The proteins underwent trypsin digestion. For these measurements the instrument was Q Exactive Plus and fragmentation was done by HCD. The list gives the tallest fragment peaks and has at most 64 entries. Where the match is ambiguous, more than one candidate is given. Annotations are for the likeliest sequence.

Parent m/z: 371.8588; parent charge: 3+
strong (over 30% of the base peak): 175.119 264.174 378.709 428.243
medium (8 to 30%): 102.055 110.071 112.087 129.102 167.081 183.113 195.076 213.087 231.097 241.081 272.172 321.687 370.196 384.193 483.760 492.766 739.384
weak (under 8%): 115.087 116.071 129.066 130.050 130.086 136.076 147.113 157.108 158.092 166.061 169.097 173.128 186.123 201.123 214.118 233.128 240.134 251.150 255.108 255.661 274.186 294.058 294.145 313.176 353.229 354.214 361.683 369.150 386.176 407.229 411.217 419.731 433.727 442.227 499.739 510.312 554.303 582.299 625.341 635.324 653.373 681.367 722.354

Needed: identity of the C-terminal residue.
R (arginine).

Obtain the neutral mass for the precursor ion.
The expression (m/z − 1.00728) × 3 evaluates to 1112.555 Da.

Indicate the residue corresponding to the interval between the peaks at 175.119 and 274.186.
The observed gap, 99.067, agrees with the residue mass of valine (V), 99.068.

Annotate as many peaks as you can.
102.055 = a1+, 112.087 = immonium R-NH3, 157.108 = y1-H2O+, 158.092 = y1-NH3+, 175.119 = y1+, 186.123 = y3++, 214.118 = internal VN, 231.097 = a2+, 241.081 = b2-H2O+, 255.661 = y4-NH3++, 264.174 = y4++, 274.186 = y2+, 313.176 = y5-NH3++, 321.687 = y5++, 353.229 = y3-H2O+, 354.214 = y3-NH3+, 370.196 = y6-NH3++, 378.709 = y6++, 386.176 = internal NDR, 419.731 = y7-NH3++, 428.243 = y7++, 483.760 = y8-H2O++, 492.766 = y8++, 510.312 = y4-NH3+, 625.341 = y5-NH3+, 739.384 = y6-NH3+

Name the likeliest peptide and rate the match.
EEVNDRPVR - 99%

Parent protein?
Protein PRRC2C (PRRC2C, Q9Y520), residues 1003 to 1011.

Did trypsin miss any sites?
No, none.

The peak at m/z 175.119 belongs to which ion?
What appears at m/z 175.119 is y1+, namely the last residue (R), charge 1+.

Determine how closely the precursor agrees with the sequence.
Against the calculated m/z of 371.8598, the error is -2.6 ppm.